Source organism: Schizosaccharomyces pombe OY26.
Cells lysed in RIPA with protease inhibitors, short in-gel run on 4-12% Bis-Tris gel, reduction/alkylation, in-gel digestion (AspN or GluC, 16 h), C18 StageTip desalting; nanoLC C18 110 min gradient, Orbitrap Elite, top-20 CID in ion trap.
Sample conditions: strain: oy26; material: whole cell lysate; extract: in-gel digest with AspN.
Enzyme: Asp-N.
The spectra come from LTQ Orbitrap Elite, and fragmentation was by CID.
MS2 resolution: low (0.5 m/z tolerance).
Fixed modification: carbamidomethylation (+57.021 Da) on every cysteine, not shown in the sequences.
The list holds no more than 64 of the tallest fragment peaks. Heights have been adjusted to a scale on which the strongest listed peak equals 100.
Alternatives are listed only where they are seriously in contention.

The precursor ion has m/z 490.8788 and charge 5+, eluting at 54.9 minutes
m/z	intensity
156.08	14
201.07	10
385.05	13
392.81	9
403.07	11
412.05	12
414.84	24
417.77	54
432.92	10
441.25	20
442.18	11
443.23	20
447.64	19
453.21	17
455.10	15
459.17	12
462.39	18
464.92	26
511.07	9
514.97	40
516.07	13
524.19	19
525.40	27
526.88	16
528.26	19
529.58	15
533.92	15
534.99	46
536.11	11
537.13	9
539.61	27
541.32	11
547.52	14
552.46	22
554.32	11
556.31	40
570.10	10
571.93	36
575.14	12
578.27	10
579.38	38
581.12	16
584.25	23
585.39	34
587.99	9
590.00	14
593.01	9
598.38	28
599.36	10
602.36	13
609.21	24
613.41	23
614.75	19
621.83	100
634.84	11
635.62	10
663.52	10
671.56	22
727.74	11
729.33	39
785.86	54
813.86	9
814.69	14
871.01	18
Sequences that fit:
* DNLRKAGLKVCSGGILGLGEKKH (very high)
Mods: only the fixed ones; Calculated monoisotopic mass: 2449.3587 Da; Matched intensity: 15%; Backbone bonds with an ion: 5 of 22; Neutral mass: 2449.358 Da
Identified fragments: y_1 = 156.08, b_15 3+ or y_4-NH3 = 524.19, y_4 = 541.32, y_17 3+ = 585.39, y_5 or y_12 2+ = 598.38, b_14 2+ = 729.33, b_15 2+ = 785.86